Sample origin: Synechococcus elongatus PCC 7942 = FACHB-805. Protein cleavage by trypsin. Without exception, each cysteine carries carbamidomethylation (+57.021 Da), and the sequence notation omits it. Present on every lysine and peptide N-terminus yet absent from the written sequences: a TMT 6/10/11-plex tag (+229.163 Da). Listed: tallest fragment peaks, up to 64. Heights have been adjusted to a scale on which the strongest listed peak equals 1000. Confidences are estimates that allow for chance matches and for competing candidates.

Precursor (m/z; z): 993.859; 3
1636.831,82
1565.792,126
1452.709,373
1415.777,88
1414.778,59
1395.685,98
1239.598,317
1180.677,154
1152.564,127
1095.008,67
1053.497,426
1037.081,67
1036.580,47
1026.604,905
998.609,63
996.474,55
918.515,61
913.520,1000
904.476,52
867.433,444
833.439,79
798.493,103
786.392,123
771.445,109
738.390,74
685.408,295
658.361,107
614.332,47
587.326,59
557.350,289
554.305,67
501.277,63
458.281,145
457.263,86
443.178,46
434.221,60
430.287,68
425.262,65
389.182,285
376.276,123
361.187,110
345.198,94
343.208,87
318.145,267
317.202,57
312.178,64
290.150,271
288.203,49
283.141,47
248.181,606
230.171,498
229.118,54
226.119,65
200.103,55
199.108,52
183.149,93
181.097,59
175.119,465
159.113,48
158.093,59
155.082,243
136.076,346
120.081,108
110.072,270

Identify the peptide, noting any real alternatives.
DLVQLDLPGYAIGGVSVGEPSEEIHR
Match confidence: 99%

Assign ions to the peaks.
110.072: imm. H
136.076: imm. Y
155.082: internal PG
158.093: y1-NH3
175.119: y1
229.118: internal LD
230.171: intact tag
312.178: y2
317.202: a1
318.145: internal PGY
345.198: b1
389.182: internal PGYA
425.262: y3
430.287: a2
434.221: y7++
443.178: internal EPSE
458.281: b2
554.305: y4
557.350: b3
685.408: b4
798.493: b5
867.433: y7
913.520: b6
996.474: y8
998.609: a7
1026.604: b7
1053.497: y9
1152.564: y10
1180.677: b9
1239.598: y11
1395.685: y13
1414.778: b11
1415.777: b11 isotope
1452.709: y14
1565.792: y15
1636.831: y16

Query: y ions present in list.
y1, y2, y3, y4, y7, y8, y9, y10, y11, y13, y14, y15 and y16.